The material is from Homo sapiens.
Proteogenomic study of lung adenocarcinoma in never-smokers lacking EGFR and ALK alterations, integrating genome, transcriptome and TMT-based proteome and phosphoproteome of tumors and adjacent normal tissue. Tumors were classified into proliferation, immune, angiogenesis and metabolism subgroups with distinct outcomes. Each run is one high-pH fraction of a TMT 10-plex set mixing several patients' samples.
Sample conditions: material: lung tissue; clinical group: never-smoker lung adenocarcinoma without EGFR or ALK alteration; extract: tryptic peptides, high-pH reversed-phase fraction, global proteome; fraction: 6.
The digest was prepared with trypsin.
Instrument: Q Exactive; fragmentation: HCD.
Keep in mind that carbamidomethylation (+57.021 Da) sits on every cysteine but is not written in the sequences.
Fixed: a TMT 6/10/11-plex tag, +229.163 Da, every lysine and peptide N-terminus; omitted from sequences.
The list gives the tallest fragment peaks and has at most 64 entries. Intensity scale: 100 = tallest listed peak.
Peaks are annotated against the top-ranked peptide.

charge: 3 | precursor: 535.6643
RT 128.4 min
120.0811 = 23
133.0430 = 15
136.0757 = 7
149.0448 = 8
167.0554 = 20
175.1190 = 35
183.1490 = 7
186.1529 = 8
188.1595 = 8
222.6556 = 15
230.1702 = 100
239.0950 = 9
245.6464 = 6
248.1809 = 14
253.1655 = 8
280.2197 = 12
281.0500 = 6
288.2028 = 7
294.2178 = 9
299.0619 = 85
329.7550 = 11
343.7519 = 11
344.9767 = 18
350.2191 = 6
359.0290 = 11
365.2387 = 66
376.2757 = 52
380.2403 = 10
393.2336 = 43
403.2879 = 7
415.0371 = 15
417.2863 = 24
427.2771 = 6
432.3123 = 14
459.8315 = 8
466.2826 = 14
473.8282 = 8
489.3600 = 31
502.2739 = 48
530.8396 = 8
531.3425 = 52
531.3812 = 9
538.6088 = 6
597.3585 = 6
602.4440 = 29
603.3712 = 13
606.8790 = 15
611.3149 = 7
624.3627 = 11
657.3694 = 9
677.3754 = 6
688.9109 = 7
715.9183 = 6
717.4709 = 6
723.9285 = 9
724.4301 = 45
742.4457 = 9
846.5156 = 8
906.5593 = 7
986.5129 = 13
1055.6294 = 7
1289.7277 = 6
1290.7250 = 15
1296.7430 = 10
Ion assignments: 376.2757: y1 +K; 489.3600: y2 +L; 602.4440: y3 +L; 717.4709: y4 +D; 846.5156: y5 +E; 606.8790: y8 2+ +PIR; 393.2336: b1 +Y; 603.3712: b3 +PI; 380.2403: b4 2+ +R; 502.2739: b6 2+ +ED; 742.4457: b4-NH3; 986.5129: b6-NH3; 365.2387: a1; 611.3149: int(PIRED); 136.0757: imm. Y; 230.1702: cleaved tag
Plausible peptides:
#1 YPIREDLLK: 99%
PTMs: only the fixed ones
Elemental formula: C69[13C]8H127N15[15N]2O19
Calculated mass: 1603.9703 Da
Precursor error: +0.5 ppm
Backbone bonds with an ion: 7 of 8
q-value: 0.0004
Source protein: Deoxyribose-phosphate aldolase (DERA, Q9Y315)
Organism: Homo sapiens